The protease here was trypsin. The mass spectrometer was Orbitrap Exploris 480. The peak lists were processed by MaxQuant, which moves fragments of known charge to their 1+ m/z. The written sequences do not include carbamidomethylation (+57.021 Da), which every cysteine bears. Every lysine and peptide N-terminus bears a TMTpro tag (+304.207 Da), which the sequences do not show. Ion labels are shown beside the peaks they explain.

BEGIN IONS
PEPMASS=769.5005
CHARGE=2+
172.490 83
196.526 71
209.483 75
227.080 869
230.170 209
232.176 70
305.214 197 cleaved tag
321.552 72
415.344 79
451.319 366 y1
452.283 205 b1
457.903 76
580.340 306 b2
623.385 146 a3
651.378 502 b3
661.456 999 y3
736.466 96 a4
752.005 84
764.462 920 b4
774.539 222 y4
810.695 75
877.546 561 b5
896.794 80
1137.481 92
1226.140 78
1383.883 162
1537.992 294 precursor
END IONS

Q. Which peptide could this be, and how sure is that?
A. FQAILPLK (0.99)

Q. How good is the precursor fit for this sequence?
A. From the calculated m/z, 769.5017, an error of -1.6 ppm follows.

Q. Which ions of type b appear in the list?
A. b1, b2, b3, b4 and b5.

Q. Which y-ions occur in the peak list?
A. y1, y3 and y4.

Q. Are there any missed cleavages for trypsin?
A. There are none.